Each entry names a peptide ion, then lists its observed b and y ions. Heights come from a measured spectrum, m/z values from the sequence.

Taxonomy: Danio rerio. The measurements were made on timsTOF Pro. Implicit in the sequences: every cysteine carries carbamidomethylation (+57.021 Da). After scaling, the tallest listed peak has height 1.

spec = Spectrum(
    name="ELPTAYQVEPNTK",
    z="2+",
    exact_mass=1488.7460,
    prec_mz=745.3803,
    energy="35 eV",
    peaks=[(243.134,0.082,"b2"),(248.160,0.273,"y2"),(340.187,0.418,"b3"),(362.203,0.482,"y3"),(441.234,0.373,"b4"),(459.256,1.000,"y4"),(512.271,0.409,"b5"),(588.299,0.773,"y5"),(675.335,0.236,"b6"),(687.367,0.609,"y6"),(803.393,0.327,"b7"),(815.426,0.345,"y7"),(902.462,0.082,"b8"),(978.489,0.682,"y8"),(1049.526,0.218,"y9"),(1150.574,0.091,"y10"),(1247.627,0.200,"y11")]
)

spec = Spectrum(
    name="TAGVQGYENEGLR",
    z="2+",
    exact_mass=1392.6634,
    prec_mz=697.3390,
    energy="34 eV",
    peaks=[(230.114,1.000,"b3"),(329.182,0.418,"b4"),(345.224,0.427,"y3"),(457.241,0.782,"b5"),(474.267,0.191,"y4"),(514.262,0.100,"b6"),(588.310,0.082,"y5"),(717.353,0.218,"y6"),(880.416,0.373,"y7"),(937.437,0.509,"y8"),(1049.453,0.373,"b10"),(1065.496,0.446,"y9"),(1164.564,0.336,"y10"),(1221.586,0.082,"y11")]
)

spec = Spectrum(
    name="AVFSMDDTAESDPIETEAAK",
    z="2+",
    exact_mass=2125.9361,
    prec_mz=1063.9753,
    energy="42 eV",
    peaks=[(218.150,0.394,"y2"),(289.187,0.883,"y3"),(318.181,0.606,"b3"),(405.213,0.521,"b4"),(418.230,0.426,"y4"),(519.277,1.000,"y5"),(536.254,0.894,"b5"),(648.320,0.585,"y6"),(651.281,0.096,"b6"),(761.404,0.298,"y7"),(766.308,0.096,"b7"),(858.457,0.266,"y8"),(867.355,0.372,"b8"),(938.392,0.192,"b9"),(973.484,0.394,"y9"),(1060.516,0.394,"y10"),(1067.435,0.319,"b10"),(1154.467,0.106,"b11"),(1189.558,0.202,"y11"),(1260.595,0.404,"y12"),(1269.494,0.202,"b12"),(1361.643,0.106,"y13"),(1366.547,0.096,"b13")]
)

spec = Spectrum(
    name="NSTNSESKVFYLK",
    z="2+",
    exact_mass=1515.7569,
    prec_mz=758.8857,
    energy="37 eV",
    peaks=[(303.130,0.333,"b3"),(423.260,0.174,"y3"),(504.205,0.638,"b5"),(570.329,0.710,"y4"),(633.247,0.435,"b6"),(669.397,0.174,"y5"),(720.279,0.275,"b7"),(884.524,1.000,"y7"),(1100.599,0.304,"y9")]
)